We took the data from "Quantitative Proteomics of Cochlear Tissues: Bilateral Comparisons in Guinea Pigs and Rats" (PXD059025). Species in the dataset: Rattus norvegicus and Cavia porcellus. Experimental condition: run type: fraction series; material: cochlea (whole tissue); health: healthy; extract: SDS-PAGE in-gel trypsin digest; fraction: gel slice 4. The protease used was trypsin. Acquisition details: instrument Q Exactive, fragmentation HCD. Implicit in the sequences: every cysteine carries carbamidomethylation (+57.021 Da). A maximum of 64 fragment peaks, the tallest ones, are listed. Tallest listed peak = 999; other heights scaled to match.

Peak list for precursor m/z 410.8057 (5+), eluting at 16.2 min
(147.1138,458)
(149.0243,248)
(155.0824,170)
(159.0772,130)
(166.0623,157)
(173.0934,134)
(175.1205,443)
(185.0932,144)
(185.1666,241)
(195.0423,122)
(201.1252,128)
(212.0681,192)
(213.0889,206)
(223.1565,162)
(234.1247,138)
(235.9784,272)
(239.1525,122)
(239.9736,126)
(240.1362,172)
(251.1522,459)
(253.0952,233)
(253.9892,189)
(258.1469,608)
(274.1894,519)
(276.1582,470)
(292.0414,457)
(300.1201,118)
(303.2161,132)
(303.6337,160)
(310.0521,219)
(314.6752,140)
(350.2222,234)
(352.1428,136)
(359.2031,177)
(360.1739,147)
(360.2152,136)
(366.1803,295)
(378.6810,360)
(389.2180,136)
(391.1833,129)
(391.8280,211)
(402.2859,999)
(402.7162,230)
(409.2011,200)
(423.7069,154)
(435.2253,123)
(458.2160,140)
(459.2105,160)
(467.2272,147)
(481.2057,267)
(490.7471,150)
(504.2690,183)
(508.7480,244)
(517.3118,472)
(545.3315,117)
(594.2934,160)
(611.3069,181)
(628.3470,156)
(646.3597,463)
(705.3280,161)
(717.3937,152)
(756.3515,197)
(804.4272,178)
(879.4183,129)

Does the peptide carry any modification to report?
No, there is none to report.

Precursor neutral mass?
2048.992 Da, found by subtracting 1.00728 from the m/z and multiplying the difference by 5.

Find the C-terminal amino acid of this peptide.
It is lysine (K).

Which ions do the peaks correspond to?
147.1138 y1+, 303.2161 y2+, 402.2859 y3+, 517.3118 y4+, 646.3597 y5+, 717.3937 y6+, 359.2031 y6++, 804.4272 y7+, 402.7162 y7++, 350.2222 b3+, 423.7069 b7++, 467.2272 b8++, 628.3470 y5-H2O+, 314.6752 y5-H2O++, 594.2934 y11-NH3++, 458.2160 b8-H2O++, 185.1666 a2+, 300.1201 internal PDS

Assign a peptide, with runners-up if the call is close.
- VLHAQCHSTPDSAEDVRK (99%)

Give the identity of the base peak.
m/z 402.2859 is y3+: the last 3 residues (VRK), charge 1+.

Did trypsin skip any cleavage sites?
1 (after R17).

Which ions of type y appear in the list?
y1, y2, y3, y4, y5, y6 and y7.